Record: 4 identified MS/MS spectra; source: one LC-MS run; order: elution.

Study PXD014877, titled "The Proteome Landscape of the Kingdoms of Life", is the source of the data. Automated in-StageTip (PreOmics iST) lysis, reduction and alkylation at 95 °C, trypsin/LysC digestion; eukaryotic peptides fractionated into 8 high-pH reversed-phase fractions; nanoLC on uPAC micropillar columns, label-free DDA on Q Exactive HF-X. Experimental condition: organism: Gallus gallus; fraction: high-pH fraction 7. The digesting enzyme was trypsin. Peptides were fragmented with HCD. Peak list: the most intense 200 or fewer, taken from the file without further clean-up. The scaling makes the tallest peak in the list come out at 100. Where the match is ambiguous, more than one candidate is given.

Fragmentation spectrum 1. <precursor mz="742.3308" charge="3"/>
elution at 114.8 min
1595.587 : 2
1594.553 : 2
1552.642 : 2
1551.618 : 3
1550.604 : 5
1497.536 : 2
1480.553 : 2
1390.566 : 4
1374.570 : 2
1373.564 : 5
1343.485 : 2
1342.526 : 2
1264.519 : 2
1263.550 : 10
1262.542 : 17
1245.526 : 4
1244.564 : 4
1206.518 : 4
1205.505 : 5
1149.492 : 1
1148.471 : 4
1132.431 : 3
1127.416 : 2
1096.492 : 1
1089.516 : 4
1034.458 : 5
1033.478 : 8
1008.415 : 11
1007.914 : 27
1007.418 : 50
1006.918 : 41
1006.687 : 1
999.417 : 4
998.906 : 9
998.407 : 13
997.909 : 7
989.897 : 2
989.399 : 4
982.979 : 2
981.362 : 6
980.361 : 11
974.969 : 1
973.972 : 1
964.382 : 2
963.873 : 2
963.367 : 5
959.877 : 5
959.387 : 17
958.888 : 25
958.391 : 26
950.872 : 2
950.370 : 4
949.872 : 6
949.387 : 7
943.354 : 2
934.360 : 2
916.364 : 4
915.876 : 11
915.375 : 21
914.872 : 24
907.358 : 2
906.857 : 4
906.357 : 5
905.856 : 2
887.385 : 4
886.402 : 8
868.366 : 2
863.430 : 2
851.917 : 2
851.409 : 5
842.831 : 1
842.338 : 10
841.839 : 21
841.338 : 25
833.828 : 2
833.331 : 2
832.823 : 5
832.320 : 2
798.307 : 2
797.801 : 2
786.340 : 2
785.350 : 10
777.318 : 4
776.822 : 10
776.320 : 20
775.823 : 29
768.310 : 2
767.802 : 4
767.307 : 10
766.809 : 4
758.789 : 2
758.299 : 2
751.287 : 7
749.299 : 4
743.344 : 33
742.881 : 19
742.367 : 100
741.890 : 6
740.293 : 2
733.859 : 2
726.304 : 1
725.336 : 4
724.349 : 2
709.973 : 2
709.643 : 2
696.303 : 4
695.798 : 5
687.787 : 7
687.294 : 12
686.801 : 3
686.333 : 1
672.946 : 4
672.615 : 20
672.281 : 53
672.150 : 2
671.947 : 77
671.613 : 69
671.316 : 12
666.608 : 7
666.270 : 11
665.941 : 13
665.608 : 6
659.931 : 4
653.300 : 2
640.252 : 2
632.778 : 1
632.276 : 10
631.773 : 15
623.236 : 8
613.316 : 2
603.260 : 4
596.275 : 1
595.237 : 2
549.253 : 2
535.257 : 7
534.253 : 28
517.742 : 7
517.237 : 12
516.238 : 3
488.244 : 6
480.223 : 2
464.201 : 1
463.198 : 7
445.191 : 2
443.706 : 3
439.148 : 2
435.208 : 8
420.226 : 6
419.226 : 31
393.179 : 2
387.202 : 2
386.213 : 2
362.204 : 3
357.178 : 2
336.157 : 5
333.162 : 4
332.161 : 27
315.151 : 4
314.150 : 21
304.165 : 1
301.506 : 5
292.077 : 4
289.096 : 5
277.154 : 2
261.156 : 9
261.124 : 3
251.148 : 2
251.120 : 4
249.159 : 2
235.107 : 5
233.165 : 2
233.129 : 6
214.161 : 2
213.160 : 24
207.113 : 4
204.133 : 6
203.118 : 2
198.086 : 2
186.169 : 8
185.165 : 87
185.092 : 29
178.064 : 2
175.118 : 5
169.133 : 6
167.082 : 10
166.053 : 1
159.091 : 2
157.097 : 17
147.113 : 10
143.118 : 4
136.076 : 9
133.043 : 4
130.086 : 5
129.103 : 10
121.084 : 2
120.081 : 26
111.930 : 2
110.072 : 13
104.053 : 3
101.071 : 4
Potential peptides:
1) VIPSFMC[Carbamidomethyl]QGGDFTNHN[Deamidated]GTGGK - near certain, 99%
Bond coverage: 18 of 20
Residues the ladder does not order: V1-I2, G10-D11
Peak assignments:
y1 +K 147.11
y2 +G 204.13
y3 +G 261.16
y4 +T 362.20
y5 +G 419.23
y6 +N[Deamidated] 534.25
y7 +H 671.32
y7^2+ 336.16
y8 +N 785.35
y8^2+ 393.18
y9 +T 886.40
y9^2+ 443.71
y10 +F 1033.48
y10^2+ 517.24
y12 +GD 1205.51
y12^2+ 603.26
y13 +G 1262.54
y13^2+ 631.77
y14^2+ +Q 695.80
y15^2+ +C[Carbamidomethyl] 775.82
y16^2+ +M 841.34
y17^2+ +F 914.87
y18^2+ +S 958.39
y19^2+ +P 1006.92
y19^3+ 671.61
b2 +VI 213.16
y1-18 129.10
y1-17 130.09
y6-18 516.24
y7-18 653.30
y13-17 1245.53
y14-17 1373.56
y14-18^2+ 686.80
y14-17^2+ 687.29
y15-18^2+ 766.81
y15-17^2+ 767.31
y16-17^2+ 832.82
y17-18^2+ 905.86
y17-17^2+ 906.36
y18-18^2+ 949.39
y18-17^2+ 949.87
y19-18^2+ 997.91
y19-17^2+ 998.41
a2 185.17
PS-28 internal 157.10
PS-18 internal 167.08
PS internal 185.09
SF-28 internal 207.11
SF internal 235.11
C[Carbamidomethyl]Q internal 289.10
MC[Carbamidomethyl] internal 292.08
PSF-18 internal 314.15
PSF internal 332.16
FMC[Carbamidomethyl] internal 439.15
PSFM internal 463.20
PSFMC[Carbamidomethyl] internal 623.24
PSFMC[Carbamidomethyl]Q internal 751.29
imm Q 101.07
imm M 104.05
imm H 110.07
imm F 120.08
imm C(cam) 133.04
imm F M+1 121.08
a2 M+1 186.17
b2 M+1 214.16
PSF-18 internal M+1 315.15
PSF internal M+1 333.16
y5 M+1 420.23
PSFM internal M+1 464.20
y10^2+ M+1 517.74
y6 M+1 535.26
y13^2+ M+1 632.28
y13^2+ M+2 632.78
y19^3+ M+1 671.95
y19^3+ M+2 672.28
y19^3+ M+3 672.62
y14^2+ M+1 696.30
y15^2+ M+1 776.32
y15^2+ M+2 776.82
y15^2+ M+3 777.32
y16-17^2+ M+1 833.33
y16-17^2+ M+2 833.83
y16^2+ M+1 841.84
y16^2+ M+2 842.34
y17-17^2+ M+1 906.86
y17-17^2+ M+2 907.36
y17^2+ M+1 915.38
y17^2+ M+2 915.88
y18-17^2+ M+1 950.37
y18-17^2+ M+2 950.87
y18^2+ M+1 958.89
y18^2+ M+2 959.39
y19-17^2+ M+1 998.91
y19^2+ M+1 1007.42
y19^2+ M+2 1007.91
y19^2+ M+3 1008.42
y12 M+1 1206.52
y13 M+1 1263.55
y14-17 M+1 1374.57

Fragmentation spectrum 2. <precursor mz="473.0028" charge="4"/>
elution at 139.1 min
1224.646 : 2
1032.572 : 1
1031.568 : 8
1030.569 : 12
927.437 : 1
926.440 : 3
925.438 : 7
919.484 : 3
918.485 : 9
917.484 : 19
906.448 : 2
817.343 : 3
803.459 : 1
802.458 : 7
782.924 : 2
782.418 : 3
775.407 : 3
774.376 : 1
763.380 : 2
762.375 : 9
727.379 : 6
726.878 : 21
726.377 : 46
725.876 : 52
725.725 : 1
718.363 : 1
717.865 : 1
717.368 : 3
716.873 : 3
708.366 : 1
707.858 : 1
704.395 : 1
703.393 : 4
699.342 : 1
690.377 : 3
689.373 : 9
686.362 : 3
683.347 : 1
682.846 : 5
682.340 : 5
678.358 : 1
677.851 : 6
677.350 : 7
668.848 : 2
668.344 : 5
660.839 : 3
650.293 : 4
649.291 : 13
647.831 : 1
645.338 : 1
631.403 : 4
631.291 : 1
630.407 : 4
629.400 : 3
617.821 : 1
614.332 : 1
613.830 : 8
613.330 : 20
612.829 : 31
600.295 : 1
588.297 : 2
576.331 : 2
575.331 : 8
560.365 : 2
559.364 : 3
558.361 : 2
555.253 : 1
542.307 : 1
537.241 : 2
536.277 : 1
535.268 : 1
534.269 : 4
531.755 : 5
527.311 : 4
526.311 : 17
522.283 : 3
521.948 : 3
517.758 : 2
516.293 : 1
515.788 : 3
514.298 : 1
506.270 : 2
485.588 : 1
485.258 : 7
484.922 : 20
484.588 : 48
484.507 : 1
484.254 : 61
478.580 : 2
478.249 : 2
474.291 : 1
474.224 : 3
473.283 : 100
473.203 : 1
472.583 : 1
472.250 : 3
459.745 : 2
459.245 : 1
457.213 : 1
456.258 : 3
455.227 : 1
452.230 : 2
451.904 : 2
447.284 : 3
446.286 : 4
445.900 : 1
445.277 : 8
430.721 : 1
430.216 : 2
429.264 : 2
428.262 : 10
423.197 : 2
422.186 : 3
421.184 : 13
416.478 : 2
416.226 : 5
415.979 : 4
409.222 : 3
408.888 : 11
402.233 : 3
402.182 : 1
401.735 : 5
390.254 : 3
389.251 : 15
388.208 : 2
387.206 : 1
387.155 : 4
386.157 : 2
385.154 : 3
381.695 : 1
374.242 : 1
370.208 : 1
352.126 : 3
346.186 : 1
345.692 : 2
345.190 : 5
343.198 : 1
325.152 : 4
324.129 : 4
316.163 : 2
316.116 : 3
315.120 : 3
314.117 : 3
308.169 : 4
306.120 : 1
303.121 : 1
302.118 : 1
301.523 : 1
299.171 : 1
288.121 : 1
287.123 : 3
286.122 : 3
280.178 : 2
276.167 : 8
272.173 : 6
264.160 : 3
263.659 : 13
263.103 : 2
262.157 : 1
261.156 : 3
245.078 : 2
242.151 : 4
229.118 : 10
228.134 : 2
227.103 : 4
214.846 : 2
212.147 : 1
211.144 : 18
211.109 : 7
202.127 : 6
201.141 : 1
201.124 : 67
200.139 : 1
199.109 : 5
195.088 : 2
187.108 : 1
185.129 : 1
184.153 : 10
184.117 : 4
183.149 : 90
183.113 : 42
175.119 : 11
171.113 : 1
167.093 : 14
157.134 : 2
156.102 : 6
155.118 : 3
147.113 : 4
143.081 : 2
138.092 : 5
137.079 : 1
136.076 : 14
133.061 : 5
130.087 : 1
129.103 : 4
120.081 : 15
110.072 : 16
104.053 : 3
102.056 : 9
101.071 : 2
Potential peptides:
1) EVPIPEH[Carbamidomethyl]IDIYHLTR - very likely, 90%
Bond coverage: 13 of 14
Residues the ladder does not order: E1-V2
Peak assignments:
y1 +R 175.12
y2 +T 276.17
y3 +L 389.25
y4 +H 526.31
y4^2+ 263.66
y5 +Y 689.37
y5^2+ 345.19
y6 +I 802.46
y6^2+ 401.74
y7 +D 917.48
y7^2+ 459.25
y8 +I 1030.57
y8^2+ 515.79
y9 +H[Carbamidomethyl] 1224.65
y9^2+ 612.83
y9^3+ 408.89
y10^2+ +E 677.35
y10^3+ 451.90
y11^2+ +P 725.88
y11^3+ 484.25
y12^2+ +I 782.42
y12^3+ 521.95
y13^4+ +P 415.98
b2 +EV 229.12
b7^2+ 430.22
y10-18^2+ 668.34
y11-18^2+ 716.87
y11-17^2+ 717.37
b2-18 211.11
a1 102.06
a2 201.12
PI-28 internal 183.15
PE-28 internal 199.11
PI internal 211.14
PE internal 227.10
EH[Carbamidomethyl]-18 internal 306.12
EH[Carbamidomethyl] internal 324.13
PEH[Carbamidomethyl] internal 421.18
H[Carbamidomethyl]ID internal 423.20
IPEH[Carbamidomethyl] internal 534.27
PEH[Carbamidomethyl]ID internal 649.29
PEH[Carbamidomethyl]IDI internal 762.38
imm H 110.07
imm Y 136.08
imm Y M+1 137.08
PI-28 internal M+1 184.15
a2 M+1 202.13
PI internal M+1 212.15
y4^2+ M+1 264.16
y5^2+ M+1 345.69
y3 M+1 390.25
y6^2+ M+1 402.23
y9^3+ M+1 409.22
y13^4+ M+1 416.23
y13^4+ M+2 416.48
PEH[Carbamidomethyl] internal M+1 422.19
b7^2+ M+1 430.72
y11^3+ M+1 484.59
y11^3+ M+2 484.92
y11^3+ M+3 485.26
y8^2+ M+1 516.29
y12^3+ M+1 522.28
y4 M+1 527.31
IPEH[Carbamidomethyl] internal M+1 535.27
y9^2+ M+1 613.33
y9^2+ M+2 613.83
y9^2+ M+3 614.33
PEH[Carbamidomethyl]ID internal M+1 650.29
y10-18^2+ M+1 668.85
y10^2+ M+1 677.85
y10^2+ M+2 678.36
y5 M+1 690.38
y11-17^2+ M+1 717.87
y11-17^2+ M+2 718.36
y11^2+ M+1 726.38
y11^2+ M+2 726.88
y11^2+ M+3 727.38
PEH[Carbamidomethyl]IDI internal M+1 763.38
y12^2+ M+1 782.92
y6 M+1 803.46
y7 M+1 918.49
y7 M+2 919.48
y8 M+1 1031.57
y8 M+2 1032.57

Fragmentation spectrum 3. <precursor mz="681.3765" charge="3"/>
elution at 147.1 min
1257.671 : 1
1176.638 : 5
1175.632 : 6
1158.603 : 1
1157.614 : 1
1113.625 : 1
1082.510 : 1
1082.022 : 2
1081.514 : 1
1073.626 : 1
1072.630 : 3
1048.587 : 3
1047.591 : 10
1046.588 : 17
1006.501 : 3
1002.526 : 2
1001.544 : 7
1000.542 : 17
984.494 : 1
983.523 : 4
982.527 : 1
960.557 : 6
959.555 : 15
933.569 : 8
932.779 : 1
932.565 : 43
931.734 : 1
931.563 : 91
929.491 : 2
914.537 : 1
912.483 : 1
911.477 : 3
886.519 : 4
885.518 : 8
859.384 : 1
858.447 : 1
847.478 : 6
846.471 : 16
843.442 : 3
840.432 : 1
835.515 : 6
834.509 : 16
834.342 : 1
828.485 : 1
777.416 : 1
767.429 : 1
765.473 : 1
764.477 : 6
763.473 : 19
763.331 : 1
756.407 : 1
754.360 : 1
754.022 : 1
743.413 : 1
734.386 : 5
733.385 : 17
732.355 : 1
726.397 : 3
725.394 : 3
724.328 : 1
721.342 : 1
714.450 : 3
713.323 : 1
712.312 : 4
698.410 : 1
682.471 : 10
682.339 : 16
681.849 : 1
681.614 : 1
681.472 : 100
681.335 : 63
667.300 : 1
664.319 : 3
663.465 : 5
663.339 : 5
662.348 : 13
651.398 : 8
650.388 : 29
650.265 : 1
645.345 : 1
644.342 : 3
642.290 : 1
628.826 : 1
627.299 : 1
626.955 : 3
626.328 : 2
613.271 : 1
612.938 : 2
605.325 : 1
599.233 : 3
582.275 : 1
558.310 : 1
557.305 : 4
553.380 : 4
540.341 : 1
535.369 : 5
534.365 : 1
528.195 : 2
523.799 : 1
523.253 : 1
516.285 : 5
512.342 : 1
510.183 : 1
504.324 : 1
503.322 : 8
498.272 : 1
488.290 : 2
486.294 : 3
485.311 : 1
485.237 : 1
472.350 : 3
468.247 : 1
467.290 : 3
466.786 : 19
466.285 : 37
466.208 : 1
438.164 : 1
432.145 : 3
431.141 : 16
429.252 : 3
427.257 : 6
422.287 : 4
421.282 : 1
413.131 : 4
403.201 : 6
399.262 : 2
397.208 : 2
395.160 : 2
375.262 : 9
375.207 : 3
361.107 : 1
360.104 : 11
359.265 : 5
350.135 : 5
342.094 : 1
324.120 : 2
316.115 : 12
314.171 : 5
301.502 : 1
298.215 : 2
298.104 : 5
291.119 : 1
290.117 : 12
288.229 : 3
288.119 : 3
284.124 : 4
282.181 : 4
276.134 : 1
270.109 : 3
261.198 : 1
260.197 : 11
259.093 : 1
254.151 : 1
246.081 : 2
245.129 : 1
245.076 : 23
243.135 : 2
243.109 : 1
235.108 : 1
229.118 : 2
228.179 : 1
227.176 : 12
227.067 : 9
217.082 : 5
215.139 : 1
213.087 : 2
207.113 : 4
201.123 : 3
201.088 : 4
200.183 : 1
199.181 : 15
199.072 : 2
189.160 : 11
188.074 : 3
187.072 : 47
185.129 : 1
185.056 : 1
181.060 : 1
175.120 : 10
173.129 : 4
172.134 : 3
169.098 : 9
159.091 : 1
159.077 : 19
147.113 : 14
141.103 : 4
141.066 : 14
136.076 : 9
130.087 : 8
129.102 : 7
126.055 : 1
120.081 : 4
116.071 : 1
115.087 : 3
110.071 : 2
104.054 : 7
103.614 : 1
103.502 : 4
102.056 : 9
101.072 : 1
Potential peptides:
1) LLAELGTSGSIDGNNQLVIK - very likely, 90%
Bond coverage: 14 of 19
Residues the ladder does not order: G6-T7, G9-S10, G13-N14, N15-Q16
Peak assignments:
y1 +K 147.11
y2 +I 260.20
y3 +V 359.27
y4 +L 472.35
y6 +NQ 714.45
y8 +GN 885.52
y9 +D 1000.54
y10 +I 1113.63
y12 +GS 1257.67
b2 +LL 227.18
b3 +A 298.22
b4 +E 427.26
b5 +L 540.34
b7 +GT 698.41
b10 +SGS 929.49
b12 +ID 1157.61
y1-18 129.10
y1-17 130.09
y9-18 982.53
y9-17 983.52
b8-18 767.43
b10-18 911.48
a2 199.18
a4 399.26
a5 512.34
imm Q 101.07
imm E 102.06
a2 M+1 200.18
b2 M+1 228.18
y2 M+1 261.20
y8 M+1 886.52
b10-18 M+1 912.48
y9 M+1 1001.54

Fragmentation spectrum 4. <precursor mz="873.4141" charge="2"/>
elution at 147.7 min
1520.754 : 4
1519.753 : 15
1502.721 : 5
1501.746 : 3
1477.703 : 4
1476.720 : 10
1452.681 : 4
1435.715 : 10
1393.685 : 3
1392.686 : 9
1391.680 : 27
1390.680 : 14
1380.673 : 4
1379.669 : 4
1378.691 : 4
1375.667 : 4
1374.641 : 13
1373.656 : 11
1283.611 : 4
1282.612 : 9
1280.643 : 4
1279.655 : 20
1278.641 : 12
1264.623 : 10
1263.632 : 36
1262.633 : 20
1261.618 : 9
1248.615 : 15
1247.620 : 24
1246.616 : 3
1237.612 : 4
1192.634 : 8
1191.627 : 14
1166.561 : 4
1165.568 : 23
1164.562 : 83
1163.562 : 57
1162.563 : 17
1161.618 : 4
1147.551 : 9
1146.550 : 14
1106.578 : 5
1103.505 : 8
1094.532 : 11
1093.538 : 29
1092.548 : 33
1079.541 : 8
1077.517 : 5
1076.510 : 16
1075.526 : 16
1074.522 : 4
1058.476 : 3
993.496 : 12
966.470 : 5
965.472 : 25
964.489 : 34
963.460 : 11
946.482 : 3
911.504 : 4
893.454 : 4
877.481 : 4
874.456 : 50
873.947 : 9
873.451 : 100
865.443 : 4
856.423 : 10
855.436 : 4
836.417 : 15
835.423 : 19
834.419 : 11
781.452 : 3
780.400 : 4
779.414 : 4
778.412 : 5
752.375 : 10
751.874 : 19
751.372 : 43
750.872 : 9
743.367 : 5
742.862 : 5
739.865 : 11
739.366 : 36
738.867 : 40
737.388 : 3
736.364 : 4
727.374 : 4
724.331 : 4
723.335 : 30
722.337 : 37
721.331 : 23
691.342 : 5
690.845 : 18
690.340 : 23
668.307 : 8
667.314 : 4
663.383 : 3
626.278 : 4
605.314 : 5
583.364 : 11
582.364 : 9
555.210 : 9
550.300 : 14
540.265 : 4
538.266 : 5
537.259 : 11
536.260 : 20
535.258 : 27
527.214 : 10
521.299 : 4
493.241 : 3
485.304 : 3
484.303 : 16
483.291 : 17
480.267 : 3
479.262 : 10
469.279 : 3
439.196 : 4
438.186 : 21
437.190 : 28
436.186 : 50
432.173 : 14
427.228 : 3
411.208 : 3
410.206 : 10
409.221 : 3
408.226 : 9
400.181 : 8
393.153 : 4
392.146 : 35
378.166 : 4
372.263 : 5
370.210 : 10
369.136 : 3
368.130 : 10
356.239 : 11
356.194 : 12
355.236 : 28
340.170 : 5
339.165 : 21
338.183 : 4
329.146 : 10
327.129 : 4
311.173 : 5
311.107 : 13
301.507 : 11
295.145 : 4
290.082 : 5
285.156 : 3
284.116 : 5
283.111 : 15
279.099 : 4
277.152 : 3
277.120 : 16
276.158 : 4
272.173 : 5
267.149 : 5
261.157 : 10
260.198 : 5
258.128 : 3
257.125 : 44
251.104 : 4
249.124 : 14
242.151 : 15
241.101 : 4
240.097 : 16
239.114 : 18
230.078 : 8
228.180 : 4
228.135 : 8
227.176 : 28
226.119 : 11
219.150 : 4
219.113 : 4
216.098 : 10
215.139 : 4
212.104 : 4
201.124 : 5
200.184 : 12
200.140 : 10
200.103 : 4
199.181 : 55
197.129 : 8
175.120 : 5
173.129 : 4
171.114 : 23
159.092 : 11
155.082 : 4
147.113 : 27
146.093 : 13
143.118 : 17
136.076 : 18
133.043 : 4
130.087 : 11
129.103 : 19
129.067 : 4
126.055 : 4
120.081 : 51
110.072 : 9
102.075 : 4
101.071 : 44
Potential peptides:
1) FEDYVQSVDIAAFNK - very likely, 90%
Bond coverage: 11 of 14
Residues the ladder does not order: F1-E2, V5-S7
Peak assignments:
y1 +K 147.11
y2 +N 261.16
y3 +F 408.23
y4 +A 479.26
y5 +A 550.30
y6 +I 663.38
y7 +D 778.41
y8 +V 877.48
b2 +FE 277.12
b3 +D 392.15
b4 +Y 555.21
y1-18 129.10
y1-17 130.09
a2 249.12
a4 527.21
imm Q 101.07
imm F 120.08
imm Y 136.08
imm Q M+1 102.08
b3 M+1 393.15
y4 M+1 480.27
y7 M+1 779.41